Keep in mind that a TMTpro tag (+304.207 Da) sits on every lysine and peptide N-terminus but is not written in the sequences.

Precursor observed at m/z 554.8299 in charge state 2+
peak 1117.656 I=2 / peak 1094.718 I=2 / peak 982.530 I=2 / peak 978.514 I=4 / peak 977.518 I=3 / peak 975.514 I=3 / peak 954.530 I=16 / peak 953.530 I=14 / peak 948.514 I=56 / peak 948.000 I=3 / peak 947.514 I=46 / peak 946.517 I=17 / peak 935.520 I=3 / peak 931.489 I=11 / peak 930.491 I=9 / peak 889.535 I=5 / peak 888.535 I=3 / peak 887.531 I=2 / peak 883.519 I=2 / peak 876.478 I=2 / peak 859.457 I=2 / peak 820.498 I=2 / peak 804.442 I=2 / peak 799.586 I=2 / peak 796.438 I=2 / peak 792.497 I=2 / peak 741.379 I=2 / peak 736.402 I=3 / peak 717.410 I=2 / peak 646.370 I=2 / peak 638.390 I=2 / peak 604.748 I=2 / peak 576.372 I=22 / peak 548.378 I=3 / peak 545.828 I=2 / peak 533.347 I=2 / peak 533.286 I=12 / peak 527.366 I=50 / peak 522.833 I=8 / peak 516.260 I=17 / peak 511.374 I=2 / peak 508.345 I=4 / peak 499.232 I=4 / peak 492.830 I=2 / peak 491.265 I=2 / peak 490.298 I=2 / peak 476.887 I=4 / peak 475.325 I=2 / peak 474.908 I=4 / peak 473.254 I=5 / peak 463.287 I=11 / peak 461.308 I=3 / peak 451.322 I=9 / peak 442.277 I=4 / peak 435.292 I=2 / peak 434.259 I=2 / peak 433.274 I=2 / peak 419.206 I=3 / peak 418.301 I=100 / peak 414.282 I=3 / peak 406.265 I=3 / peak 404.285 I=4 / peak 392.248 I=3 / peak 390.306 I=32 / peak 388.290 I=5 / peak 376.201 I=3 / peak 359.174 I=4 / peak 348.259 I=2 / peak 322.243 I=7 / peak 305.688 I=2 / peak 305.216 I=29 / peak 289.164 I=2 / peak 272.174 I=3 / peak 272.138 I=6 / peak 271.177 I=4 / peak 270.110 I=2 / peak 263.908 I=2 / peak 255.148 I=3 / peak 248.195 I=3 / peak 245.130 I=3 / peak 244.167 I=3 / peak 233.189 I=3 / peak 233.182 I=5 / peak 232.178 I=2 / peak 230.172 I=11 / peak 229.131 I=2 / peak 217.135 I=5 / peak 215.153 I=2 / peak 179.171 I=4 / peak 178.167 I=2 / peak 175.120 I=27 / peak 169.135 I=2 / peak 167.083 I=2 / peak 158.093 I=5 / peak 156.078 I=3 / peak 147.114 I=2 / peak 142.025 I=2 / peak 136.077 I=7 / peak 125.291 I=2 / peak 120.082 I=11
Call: SALPFNR
Posterior probability: 0.95
PTMs: only the fixed ones; Monoisotopic mass: 1107.6361 Da; Error: +8.2 ppm; Matched intensity: 22%; Protein: LIM domain only 7 (Lmo7, A0AAQ4VMW3); Position in protein: 254-260; Protein's organism: Mus musculus; Residues the ladder does not order: P4-F5
Annotation: 175.120 = y1, 289.164 = y2, 533.286 = y4, 646.370 = y5, 717.410 = y6, 392.248 = b1, 463.287 = b2, 576.372 = b3, 820.498 = b5, 158.093 = y1-NH3, 272.138 = y2-NH3, 419.206 = y3-NH3, 516.260 = y4-NH3, 435.292 = a2, 548.378 = a3, 792.497 = a5, 545.828 = parent-H2O 2+, 120.082 = imm. F, 305.216 = cleaved tag

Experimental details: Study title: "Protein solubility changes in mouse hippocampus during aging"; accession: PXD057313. The sample was sourced from Mus musculus. Recorded for this sample: run type: fraction series; material: hippocampus; fraction: 1. Proteins were digested with trypsin. For these measurements the instrument was Orbitrap Exploris 480 and fragmentation was done by HCD.